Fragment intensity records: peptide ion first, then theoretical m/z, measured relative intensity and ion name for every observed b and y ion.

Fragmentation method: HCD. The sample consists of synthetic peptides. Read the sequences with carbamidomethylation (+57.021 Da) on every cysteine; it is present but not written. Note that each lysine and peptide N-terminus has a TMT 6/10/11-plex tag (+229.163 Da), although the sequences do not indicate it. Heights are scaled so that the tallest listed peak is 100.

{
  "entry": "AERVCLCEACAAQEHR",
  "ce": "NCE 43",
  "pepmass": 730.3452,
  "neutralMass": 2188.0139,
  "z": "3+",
  "moz": [175.119, 293.679, 301.207, 312.178, 423.229, 430.250, 441.220, 479.771, 559.786, 624.307, 640.316, 659.826, 711.353, 739.841, 775.360, 810.878, 871.384, 874.908, 942.421, 1071.464, 1231.494],
  "i": [100, 17, 12, 64, 6, 15, 6, 5, 17, 36, 11, 19, 18, 42, 24, 13, 19, 5, 19, 8, 8],
  "label": ["y1", "b3 2+", "b1", "y2", "b5 2+", "b2", "y3", "b6 2+", "b7 2+", "b8 2+", "y5", "b9 2+", "y6", "b10 2+", "b11 2+", "b12 2+", "y7", "b13 2+", "y8", "y9", "y10"]
}

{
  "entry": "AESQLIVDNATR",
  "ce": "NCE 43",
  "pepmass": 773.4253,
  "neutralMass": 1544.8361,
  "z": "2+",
  "moz": [175.119, 276.167, 301.207, 347.204, 430.250, 461.247, 517.282, 576.274, 645.341, 675.342, 758.425, 788.426, 871.509, 901.510, 970.577, 1029.569, 1085.604, 1116.601, 1199.647, 1245.643],
  "i": [44, 8, 27, 9, 29, 100, 16, 6, 59, 6, 47, 5, 14, 4, 3, 2, 6, 7, 1, 3],
  "label": ["y1", "y2", "b1", "y3", "b2", "y4", "b3", "y5", "b4", "y6", "b5", "y7", "b6", "y8", "b7", "y9", "b8", "y10", "b9", "y11"]
}

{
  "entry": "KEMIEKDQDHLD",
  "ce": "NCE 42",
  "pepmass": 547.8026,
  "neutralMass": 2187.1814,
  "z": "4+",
  "moz": [134.045, 247.129, 294.218, 358.739, 384.188, 424.259, 480.801, 482.970, 521.312, 545.323, 563.999, 587.428, 602.341, 648.027, 781.465, 847.511, 903.008, 960.595],
  "i": [3, 11, 9, 34, 5, 28, 12, 10, 61, 11, 15, 3, 100, 2, 3, 2, 4, 1],
  "label": ["y1", "y2", "b1 2+", "b2 2+", "y3", "b3 2+", "b4 2+", "b6 3+", "b7 3+", "b5 2+", "b8 3+", "b1", "b9 3+", "b10 3+", "b7 2+", "b3", "b9 2+", "b4"]
}

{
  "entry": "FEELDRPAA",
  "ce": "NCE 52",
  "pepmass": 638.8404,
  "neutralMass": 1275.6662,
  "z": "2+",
  "moz": [161.092, 258.145, 377.239, 414.246, 506.281, 529.273, 635.324, 642.357, 748.408, 771.400, 863.435, 900.442],
  "i": [14, 75, 72, 51, 100, 4, 91, 7, 11, 4, 22, 3],
  "label": ["y2", "y3", "b1", "y4", "b2", "y5", "b3", "y6", "b4", "y7", "b5", "y8"]
}

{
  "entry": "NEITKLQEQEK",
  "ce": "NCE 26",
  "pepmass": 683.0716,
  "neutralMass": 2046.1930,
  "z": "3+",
  "moz": [344.213, 376.276, 473.256, 505.318, 522.826, 579.368, 586.340, 633.377, 643.398, 680.914, 687.387, 707.919, 731.438, 762.419, 771.948, 787.980, 836.470, 852.501, 890.478, 1003.562],
  "i": [21, 49, 63, 18, 47, 71, 18, 59, 74, 21, 11, 100, 29, 48, 30, 51, 60, 36, 33, 18],
  "label": ["b1", "y1", "b2", "y2", "b5 2+", "b6 2+", "b3", "y3", "b7 2+", "y7 2+", "b4", "b8 2+", "y8 2+", "y4", "b9 2+", "y9 2+", "b10 2+", "y10 2+", "y5", "y6"]
}

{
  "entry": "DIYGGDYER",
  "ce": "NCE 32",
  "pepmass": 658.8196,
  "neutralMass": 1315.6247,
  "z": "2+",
  "moz": [175.119, 345.197, 458.281, 467.225, 621.345, 678.366, 696.295, 735.387, 850.414, 859.358, 972.442, 1013.478, 1142.520],
  "i": [34, 31, 13, 77, 17, 4, 14, 9, 100, 21, 34, 17, 31],
  "label": ["y1", "b1", "b2", "y3", "b3", "b4", "y6", "b5", "b6", "y7", "y8", "b7", "b8"]
}